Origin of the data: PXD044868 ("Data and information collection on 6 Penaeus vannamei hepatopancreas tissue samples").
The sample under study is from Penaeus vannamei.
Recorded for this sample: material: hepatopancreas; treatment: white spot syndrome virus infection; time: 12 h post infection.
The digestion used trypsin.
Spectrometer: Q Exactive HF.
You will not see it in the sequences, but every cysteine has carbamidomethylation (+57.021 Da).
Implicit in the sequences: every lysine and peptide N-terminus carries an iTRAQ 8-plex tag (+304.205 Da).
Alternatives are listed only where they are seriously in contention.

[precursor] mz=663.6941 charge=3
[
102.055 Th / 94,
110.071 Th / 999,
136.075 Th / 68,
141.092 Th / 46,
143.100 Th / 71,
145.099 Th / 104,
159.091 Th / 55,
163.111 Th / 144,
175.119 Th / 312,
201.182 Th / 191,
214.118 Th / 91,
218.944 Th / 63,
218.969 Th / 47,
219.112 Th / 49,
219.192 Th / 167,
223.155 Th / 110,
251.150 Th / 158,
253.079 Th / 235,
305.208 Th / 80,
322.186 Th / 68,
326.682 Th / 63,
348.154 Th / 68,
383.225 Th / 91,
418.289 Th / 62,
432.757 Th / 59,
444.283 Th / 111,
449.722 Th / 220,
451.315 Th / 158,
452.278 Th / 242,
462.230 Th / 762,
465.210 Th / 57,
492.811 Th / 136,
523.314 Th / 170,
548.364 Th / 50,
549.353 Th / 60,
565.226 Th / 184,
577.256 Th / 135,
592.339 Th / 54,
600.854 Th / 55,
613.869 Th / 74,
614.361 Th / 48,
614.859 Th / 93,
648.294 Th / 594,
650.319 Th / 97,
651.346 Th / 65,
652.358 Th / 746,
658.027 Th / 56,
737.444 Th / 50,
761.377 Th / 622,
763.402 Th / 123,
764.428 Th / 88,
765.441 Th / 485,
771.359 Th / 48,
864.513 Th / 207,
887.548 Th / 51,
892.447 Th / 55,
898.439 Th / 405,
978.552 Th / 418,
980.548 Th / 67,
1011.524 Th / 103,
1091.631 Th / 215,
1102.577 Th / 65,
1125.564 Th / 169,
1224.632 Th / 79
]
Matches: {"FAEIVNLHLADGTER": "99%"}
Mods: only the fixed ones | Monoisotopic mass: 1988.0634 Da | Cleavages seen: 12 of 14 | Protein: Vacuolar ATP synthase subunit B K form (C7M84_017243, A0A423SKV8) | Protein's organism: Penaeus vannamei
Ion assignments:
- 110.07: Imm-H
- 462.23: y4
- 652.36: b3
- 761.38: y7
- 648.29: y6
- 765.44: b4
- 978.55: b6
- 898.44: y8
- 175.12: y1
- 452.28: b1
- 449.72: y8++
- 1091.63: b7
- 864.51: b5
- 523.31: b2
- 1125.56: y10
- 251.15: internal-LH
- 577.26: y5
- 223.16: internal-LH-CO
- 1011.52: y9
- 102.06: Imm-E
- 614.86: b8++
- 214.12: internal-VN
- 764.43: b11++
- 1224.63: y11
- 322.19: internal-HLA
- 658.03: precursor-NH3+++
- 737.44: a4